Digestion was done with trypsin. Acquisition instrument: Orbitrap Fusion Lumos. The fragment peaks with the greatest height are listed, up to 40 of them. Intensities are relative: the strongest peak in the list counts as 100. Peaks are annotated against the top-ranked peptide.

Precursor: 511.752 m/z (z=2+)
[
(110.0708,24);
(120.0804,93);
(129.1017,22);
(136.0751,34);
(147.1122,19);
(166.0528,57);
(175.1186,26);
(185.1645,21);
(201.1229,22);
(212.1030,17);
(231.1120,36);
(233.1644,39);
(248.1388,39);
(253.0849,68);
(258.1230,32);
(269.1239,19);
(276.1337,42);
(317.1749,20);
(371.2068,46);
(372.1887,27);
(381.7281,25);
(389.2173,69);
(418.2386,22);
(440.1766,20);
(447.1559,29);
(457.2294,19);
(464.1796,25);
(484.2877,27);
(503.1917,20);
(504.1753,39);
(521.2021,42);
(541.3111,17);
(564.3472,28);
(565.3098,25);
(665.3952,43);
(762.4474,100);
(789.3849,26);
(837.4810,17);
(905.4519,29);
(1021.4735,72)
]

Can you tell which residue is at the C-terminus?
M, methionine.

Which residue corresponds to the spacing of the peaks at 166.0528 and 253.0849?
Between the peaks lies a gap of 87.0321, matching serine (S), for which the residue mass is 87.0320.

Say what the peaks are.
y1 +M(ox) (166.05), y2 +S (253.08), y4 +PN (464.18), y5 +G (521.20), b2 +QF (276.13), b3 +L (389.22), y4-17 (447.16), y5-18 (503.19), y5-17 (504.18), b2-18 (258.12), b3-18 (371.21), b3-17 (372.19), b4-18 (484.29), b5-18 (541.31), a2 (248.14), int PN (212.10), int GPN (269.12), imm F (120.08)

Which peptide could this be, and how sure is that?
QFLLGPNSM(ox) [high, 99%]